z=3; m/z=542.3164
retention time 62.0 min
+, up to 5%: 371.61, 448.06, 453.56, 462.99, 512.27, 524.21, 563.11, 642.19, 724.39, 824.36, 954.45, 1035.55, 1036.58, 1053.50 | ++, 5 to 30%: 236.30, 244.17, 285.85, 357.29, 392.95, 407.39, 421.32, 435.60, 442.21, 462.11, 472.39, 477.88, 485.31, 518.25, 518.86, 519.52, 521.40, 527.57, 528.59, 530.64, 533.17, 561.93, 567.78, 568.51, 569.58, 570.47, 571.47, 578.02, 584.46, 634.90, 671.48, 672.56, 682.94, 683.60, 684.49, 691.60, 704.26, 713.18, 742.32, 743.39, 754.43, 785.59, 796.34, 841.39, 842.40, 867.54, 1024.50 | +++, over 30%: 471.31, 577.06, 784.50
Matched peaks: {"784.50": "y7", "392.95": "y7²⁺", "671.48": "y6", "691.60": "b14²⁺", "841.39": "b9", "742.32": "b8", "421.32": "b9²⁺", "477.88": "b10²⁺", "561.93": "b12-H2O²⁺", "357.29": "y3", "785.59": "y7 M+1", "485.31": "y4", "713.18": "y14²⁺", "521.40": "b11²⁺", "244.17": "y2", "584.46": "y5", "842.40": "b9 M+1", "672.56": "y6 M+1", "1024.50": "b11-NH3", "743.39": "b8 M+1", "634.90": "b13²⁺", "724.39": "b8-H2O", "371.61": "b8²⁺", "954.45": "b10", "642.19": "y12²⁺", "512.27": "b11-H2O²⁺"}
Top hit: ISAAVENGVLSVQLPK, 99%
Theoretical neutral mass: 1623.9196 Da
Precursor mass error: +4.8 ppm
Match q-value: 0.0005

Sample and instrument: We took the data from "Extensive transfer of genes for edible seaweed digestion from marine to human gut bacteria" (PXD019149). The specimen is from Bacteroides thetaiotaomicron. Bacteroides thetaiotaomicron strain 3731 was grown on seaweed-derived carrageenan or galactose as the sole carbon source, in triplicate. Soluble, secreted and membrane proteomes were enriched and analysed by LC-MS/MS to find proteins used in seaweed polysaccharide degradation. The sample: strain: 3731. The digesting enzyme was trypsin. Fragmentation was carried out by CID, with LTQ Orbitrap Classic as the instrument. Expect fragment mass errors of up to 0.5 m/z.